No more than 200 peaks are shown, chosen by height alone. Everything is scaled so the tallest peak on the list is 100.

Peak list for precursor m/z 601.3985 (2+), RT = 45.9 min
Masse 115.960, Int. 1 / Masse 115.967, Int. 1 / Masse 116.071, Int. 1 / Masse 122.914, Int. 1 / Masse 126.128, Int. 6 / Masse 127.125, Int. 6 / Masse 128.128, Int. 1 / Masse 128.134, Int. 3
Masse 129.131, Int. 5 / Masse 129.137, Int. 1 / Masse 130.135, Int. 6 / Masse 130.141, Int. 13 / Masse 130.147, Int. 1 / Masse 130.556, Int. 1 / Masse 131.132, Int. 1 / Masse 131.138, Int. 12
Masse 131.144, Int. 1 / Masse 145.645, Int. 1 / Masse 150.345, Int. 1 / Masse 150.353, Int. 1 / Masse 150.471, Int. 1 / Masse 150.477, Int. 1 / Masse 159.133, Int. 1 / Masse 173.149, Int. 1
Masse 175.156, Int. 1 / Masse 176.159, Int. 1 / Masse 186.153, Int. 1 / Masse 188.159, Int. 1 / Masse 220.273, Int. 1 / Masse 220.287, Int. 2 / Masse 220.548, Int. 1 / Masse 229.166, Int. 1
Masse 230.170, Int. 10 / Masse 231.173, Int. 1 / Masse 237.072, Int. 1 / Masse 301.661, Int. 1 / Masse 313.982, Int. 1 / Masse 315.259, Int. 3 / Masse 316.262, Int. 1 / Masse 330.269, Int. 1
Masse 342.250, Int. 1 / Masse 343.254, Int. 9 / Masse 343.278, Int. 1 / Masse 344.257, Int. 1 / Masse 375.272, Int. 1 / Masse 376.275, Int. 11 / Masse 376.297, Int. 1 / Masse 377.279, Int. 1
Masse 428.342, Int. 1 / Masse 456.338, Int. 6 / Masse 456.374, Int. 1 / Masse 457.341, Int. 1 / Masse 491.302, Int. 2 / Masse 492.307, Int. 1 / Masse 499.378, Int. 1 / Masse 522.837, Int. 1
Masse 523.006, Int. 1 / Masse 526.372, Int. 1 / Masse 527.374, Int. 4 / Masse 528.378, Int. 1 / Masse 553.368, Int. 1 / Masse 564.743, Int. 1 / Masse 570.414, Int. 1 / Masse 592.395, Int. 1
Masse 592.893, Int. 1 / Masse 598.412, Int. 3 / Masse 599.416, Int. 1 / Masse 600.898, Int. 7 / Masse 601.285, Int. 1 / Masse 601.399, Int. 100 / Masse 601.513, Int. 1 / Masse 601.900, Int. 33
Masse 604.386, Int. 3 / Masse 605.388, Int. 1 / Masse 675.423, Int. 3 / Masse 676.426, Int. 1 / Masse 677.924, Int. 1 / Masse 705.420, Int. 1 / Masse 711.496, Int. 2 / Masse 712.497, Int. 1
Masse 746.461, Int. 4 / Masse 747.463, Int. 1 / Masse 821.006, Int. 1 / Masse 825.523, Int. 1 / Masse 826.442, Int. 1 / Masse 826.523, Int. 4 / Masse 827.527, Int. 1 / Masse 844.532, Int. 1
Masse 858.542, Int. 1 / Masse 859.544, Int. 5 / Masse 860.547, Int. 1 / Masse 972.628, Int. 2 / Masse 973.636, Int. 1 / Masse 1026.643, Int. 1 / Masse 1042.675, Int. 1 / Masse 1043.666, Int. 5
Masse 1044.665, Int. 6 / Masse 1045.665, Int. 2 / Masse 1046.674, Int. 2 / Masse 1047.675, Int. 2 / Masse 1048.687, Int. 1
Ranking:
1) [TMT6plex]-LLAALDK[TMT6plex] - 99%
Mods: a TMT 6/10/11-plex tag on the N-terminus and a TMT 6/10/11-plex tag on K7
Elemental formula: C50[13C]8H102N10[15N]2O14
Theoretical neutral mass: 1200.7848 Da
Explained intensity: 86%
Bonds covered: 6 of 6
Observed mass: 1200.782 Da
Fragment annotation: 126.128 [reporter] | 127.125 [reporter] | 128.128 [reporter] | 128.134 [reporter] | 129.131 [reporter] | 129.137 [reporter] | 130.135 [reporter] | 130.141 [reporter] | 130.147 [reporter] | 131.132 [reporter] | 131.138 [reporter] | 131.144 [reporter] | 230.170 [tag ion] | 231.173 [tag ion iso1] | 315.259 [a1] | 316.262 [a1 iso1] | 343.254 [b1] | 344.257 [b1 iso1] | 376.275 [y1] | 377.279 [y1 iso1] | 428.342 [a2] | 456.338 [b2] | 457.341 [b2 iso1] | 491.302 [y2] | 492.307 [y2 iso1] | 499.378 [a3] | 527.374 [b3] | 528.378 [b3 iso1] | 570.414 [a4] | 592.395 [precursor-H2O++] | 592.893 [precursor-H2O++ iso1] | 598.412 [b4] | 599.416 [b4 iso1] | 601.399 [precursor++] | 601.900 [precursor++ iso1] | 604.386 [y3] | 605.388 [y3 iso1] | 675.423 [y4] | 676.426 [y4 iso1] | 711.496 [b5] | 712.497 [b5 iso1] | 746.461 [y5] | 747.463 [y5 iso1] | 826.523 [b6] | 827.527 [b6 iso1] | 859.544 [y6] | 860.547 [y6 iso1]

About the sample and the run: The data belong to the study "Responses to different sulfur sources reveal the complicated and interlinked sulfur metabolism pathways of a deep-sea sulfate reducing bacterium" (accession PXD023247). Organism of origin: Oceanidesulfovibrio marinus. Recorded for this sample: run type: fraction series; strain: CS1; material: cells. Proteins were subjected to digestion with trypsin. Instrument and fragmentation method: Q Exactive Plus, HCD.